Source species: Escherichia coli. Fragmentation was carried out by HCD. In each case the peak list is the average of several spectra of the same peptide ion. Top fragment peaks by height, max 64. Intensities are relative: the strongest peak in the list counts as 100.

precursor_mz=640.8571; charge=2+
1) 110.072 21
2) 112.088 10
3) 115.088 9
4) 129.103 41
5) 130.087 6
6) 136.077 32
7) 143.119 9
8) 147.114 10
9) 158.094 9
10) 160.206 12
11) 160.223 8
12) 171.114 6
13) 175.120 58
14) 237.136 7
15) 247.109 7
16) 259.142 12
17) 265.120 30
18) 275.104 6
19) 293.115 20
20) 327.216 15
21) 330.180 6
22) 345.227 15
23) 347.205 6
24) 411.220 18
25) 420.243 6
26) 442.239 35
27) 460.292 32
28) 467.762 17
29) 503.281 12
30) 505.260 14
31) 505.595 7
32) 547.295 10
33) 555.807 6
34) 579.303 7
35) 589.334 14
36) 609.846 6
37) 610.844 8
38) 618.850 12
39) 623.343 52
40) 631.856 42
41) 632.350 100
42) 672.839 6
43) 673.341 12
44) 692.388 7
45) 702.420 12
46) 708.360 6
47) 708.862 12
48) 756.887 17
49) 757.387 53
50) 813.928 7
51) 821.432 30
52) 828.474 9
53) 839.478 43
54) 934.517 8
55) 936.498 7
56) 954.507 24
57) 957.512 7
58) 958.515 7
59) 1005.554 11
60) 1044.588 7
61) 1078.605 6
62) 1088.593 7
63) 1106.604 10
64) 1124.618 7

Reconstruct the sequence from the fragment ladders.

Neutral precursor mass: 1279.700 Da, from m/z 640.8571 at charge 2+.

y ions, from the C-terminus, starting at water plus a proton (19.018):
y1 175.120: +156.102 = R
y3 347.205: +172.085 = possibly A + T (order not shown)
y4 460.292: +113.087 = L/I
y5 589.334: +129.042 = E
y6 702.420: +113.086 = L/I
y7 839.478: +137.058 = H
y8 954.507: +115.029 = D
From the last y ion to the intact peptide (MH+): 326.20 = a stretch of undetermined residues

b series, read from the N-terminus, beginning at a proton (1.007):
b2 171.114: +170.107 = possibly A + V, or G + L/I (order not shown)
b3 327.216: +156.102 = R
b4 442.239: +115.023 = D
b5 579.303: +137.064 = H
b6 692.388: +113.085 = L/I
b7 821.432: +129.044 = E
b8 934.517: +113.085 = L/I
b9 1005.554: +71.037 = A
b10 1106.604: +101.050 = T
Last b ion to whole peptide (MH+, less water): 156.09 = R

Reading, N- to C-terminus: [170.107 Da]RDHLELATR (unresolved stretches are given as masses). Leu and Ile weigh the same, so both are written L.

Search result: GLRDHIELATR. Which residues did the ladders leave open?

Gap 170.107 -> GL (170.106)
Calculated mass 1279.700 Da; observed 1279.700 Da.

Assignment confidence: firm
Fragment matches: immonium H = 110.072, immonium R-17 = 112.088, a2 = 143.119, y1-17 = 158.094, b2 = 171.114, y1 = 175.120, y2-17 = 259.142, b3 = 327.216, y3-17 = 330.180, y3 = 347.205, b7^2 = 411.220, y7^2 = 420.243, b4 = 442.239, y4 = 460.292, b8^2 = 467.762, b9^2 = 503.281, y9-17^2 = 547.295, y9^2 = 555.807, b5 = 579.303, y5 = 589.334, p-18^2 = 631.856, p-17^2 = 632.350, b6 = 692.388, y6 = 702.420, b7 = 821.432, y7 = 839.478, b8 = 934.517, y8-18 = 936.498, y8 = 954.507, b9 = 1005.554, a10 = 1078.605, b10-18 = 1088.593, b10 = 1106.604